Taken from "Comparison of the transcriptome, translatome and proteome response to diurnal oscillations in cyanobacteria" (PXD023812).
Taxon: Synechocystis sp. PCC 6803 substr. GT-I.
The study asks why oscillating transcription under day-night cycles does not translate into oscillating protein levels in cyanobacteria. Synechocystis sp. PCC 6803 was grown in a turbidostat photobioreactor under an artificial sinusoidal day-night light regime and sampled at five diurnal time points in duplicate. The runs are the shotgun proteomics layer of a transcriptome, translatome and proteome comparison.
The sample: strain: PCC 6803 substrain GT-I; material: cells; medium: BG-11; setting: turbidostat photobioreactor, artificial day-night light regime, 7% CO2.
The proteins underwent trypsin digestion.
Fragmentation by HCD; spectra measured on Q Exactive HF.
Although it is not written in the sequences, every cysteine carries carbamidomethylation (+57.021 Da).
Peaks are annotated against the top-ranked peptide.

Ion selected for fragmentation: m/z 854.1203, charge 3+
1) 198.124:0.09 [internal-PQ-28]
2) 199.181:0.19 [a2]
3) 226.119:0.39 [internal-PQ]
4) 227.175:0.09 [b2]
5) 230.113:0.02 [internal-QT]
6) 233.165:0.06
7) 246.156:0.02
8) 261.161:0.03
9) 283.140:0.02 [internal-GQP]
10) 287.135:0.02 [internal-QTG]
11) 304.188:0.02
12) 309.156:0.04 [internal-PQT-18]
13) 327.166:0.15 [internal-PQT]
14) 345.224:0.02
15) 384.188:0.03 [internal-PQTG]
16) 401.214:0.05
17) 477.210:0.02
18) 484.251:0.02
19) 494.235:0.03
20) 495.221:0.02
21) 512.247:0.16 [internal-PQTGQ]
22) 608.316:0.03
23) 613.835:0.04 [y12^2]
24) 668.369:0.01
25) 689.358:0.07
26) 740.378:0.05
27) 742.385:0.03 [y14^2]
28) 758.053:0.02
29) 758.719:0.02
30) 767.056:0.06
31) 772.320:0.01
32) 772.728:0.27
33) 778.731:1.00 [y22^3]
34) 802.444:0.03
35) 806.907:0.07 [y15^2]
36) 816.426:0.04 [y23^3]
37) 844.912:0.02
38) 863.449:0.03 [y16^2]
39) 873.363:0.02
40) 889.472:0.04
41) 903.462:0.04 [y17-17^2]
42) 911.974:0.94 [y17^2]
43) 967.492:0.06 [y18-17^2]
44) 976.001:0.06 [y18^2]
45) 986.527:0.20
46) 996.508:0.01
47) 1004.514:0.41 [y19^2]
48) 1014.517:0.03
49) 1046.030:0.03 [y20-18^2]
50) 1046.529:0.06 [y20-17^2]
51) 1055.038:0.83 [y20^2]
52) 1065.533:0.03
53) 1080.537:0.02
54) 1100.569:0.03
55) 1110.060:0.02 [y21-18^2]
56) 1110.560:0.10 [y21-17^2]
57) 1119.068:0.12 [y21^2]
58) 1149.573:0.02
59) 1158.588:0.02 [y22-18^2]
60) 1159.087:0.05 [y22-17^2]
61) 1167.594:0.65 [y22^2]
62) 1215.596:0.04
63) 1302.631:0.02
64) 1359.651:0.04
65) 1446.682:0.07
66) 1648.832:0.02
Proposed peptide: ILPQTGQPIEQEAGGLSGQPIRDR, probability 90%
PTMs: none | Molecular formula: C109H182N34O37 | Calculated monoisotopic mass: 2559.3405 Da | Intensity explained: 80% | Cleavages seen: 11 of 23 | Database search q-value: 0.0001 | Source protein: Dihydroorotate dehydrogenase (quinone) (pyrD, P74782) | Position in protein: 270-293 | Protein's organism: Synechocystis sp. | Residues whose order the peaks leave open: Q11-E12, A13-R24